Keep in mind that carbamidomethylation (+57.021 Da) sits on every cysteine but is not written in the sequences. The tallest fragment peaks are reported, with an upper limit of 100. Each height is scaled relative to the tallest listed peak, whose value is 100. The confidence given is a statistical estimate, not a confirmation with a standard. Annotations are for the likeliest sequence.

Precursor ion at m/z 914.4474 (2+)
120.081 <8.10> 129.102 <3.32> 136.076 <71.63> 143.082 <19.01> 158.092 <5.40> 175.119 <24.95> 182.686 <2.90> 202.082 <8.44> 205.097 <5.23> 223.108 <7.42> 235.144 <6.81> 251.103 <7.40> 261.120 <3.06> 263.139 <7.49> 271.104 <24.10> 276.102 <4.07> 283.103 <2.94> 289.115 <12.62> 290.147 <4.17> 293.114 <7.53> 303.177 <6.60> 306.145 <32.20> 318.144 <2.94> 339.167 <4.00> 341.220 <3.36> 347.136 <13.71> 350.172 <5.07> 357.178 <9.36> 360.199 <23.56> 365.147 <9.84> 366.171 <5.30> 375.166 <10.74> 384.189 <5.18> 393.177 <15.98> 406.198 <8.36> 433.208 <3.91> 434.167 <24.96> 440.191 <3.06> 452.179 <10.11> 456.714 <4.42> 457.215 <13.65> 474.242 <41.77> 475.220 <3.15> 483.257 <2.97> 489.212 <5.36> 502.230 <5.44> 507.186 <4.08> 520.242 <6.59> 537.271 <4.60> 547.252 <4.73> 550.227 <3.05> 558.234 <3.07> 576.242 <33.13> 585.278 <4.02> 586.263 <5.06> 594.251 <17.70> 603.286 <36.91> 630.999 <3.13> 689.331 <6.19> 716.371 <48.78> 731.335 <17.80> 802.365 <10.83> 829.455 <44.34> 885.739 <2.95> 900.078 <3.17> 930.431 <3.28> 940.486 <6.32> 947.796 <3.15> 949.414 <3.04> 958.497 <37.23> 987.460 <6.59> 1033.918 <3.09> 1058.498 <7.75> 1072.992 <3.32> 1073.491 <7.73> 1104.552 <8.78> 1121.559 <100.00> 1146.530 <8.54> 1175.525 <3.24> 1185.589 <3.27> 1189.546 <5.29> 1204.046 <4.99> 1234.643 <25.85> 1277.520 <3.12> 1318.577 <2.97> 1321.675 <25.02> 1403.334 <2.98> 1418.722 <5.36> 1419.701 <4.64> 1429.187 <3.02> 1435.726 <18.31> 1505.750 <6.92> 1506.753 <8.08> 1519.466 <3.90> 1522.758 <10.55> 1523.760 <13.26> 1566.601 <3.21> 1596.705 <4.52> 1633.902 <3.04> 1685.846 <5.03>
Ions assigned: Imm-Y at 136.076 | b1 at 143.082 | y1-NH3 at 158.092 | y1 at 175.119 | int. SN at 202.082 | int. YS-CO at 223.108 | int. YS at 251.103 | int. SNS-H2O at 271.104 | int. SNS at 289.115 | int. YE at 293.114 | y2 at 303.177 | b2 at 306.145 | int. LEN-H2O at 339.167 | int. YSN-H2O at 347.136 | int. LEN at 357.178 | y3 at 360.199 | int. YSN at 365.147 | b3-H2O at 375.166 | b3 at 393.177 | int. IYE at 406.198 | int. YSNS at 452.179 | y4-NH3 at 457.215 | y4 at 474.242 | b4-H2O at 489.212 | b5-H2O at 576.242 | y5-H2O at 585.278 | y5-NH3 at 586.263 | b5 at 594.251 | y5 at 603.286 | b6-H2O at 689.331 | y6 at 716.371 | y7 at 829.455 | y8-H2O at 940.486 | y8 at 958.497 | y9 at 1121.559 | y10 at 1234.643 | y11 at 1321.675 | y12 at 1435.726 | y13 at 1522.758 | y13 iso1 at 1523.760
Plausible peptides: {"[+43.0058]-VYSNSIYELLENGQR": "high"}
Chemical formula: C79H122N22O28; Explained intensity: 73%; Bond coverage: 14 of 14; Neutral mass: 1826.880 Da

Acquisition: Species: Homo sapiens. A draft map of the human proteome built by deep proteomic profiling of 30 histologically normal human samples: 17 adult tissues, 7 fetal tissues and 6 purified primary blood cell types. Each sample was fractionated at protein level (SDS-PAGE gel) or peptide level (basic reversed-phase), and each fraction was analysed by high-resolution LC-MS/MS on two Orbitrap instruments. The proteins had been digested by trypsin. Fragmentation type: HCD.